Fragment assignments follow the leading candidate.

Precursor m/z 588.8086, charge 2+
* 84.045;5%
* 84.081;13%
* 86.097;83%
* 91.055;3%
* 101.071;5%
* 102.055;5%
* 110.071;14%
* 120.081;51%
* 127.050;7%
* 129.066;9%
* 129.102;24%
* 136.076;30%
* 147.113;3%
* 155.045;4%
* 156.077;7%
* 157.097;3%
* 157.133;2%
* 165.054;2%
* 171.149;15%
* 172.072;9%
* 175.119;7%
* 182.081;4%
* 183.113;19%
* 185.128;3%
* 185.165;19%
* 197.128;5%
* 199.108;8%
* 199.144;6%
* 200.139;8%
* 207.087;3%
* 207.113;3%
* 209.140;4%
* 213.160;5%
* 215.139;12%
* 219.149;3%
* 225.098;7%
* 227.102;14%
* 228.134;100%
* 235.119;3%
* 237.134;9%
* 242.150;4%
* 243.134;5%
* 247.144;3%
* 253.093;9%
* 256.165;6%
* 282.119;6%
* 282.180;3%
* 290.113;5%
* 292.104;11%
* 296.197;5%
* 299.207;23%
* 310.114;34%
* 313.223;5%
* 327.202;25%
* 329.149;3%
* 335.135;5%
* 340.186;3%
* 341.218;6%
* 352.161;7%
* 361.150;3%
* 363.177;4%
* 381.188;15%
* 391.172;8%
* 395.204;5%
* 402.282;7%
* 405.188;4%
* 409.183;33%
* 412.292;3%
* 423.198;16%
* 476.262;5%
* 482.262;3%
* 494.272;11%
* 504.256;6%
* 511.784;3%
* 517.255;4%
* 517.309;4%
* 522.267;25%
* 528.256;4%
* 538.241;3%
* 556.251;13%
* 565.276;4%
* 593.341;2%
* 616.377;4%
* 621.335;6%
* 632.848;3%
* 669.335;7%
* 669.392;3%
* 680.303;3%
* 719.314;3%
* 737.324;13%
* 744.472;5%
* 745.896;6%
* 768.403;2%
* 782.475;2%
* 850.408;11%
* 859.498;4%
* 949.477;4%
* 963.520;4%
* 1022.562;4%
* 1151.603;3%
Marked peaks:
| m/z | ion |
|---|---|
| 228.134 | b3 |
| 86.097 | L/I immonium |
| 120.081 | F immonium |
| 310.114 | internal-GN[+0.9840]H |
| 409.183 | internal-GN[+0.9840]HV |
| 136.076 | Y immonium |
| 327.202 | b4 |
| 299.207 | a4 |
| 423.198 | internal-IGN[+0.9840]H |
| 110.071 | H immonium |
| 737.324 | y6 |
| 850.408 | y7 |
| 129.066 | b2 |
| 200.139 | a3 |
| 352.161 | internal-N[+0.9840]HV |
| 256.165 | internal-GVV |
| 101.071 | a2 |
| 182.081 | y1 |
| 949.477 | y8 |
| 565.276 | y4 |
| 680.303 | y5 |
| 329.149 | y2 |
ID: AGVVIGN[+0.9840]HVFY (confidence 98%)
Modifications: deamidation on N7
Intensity explained: 50%
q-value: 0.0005
Protein match: SH3 domain protein (sleB_3, C7G5R8)
Residues: 462-472
Organism: Roseburia intestinalis
Precursor neutral mass: 1175.603 Da

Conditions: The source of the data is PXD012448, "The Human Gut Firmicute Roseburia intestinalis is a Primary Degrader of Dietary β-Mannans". Organism: Roseburia intestinalis L1-82. Sample conditions: strain: L1-82; genome: PRJNA30005; medium: YCFA with 0.5% acetylated galactoglucomannan; time: mid-exponential phase. Protease: trypsin. Peptides were fragmented with HCD and the spectra were recorded on Q Exactive.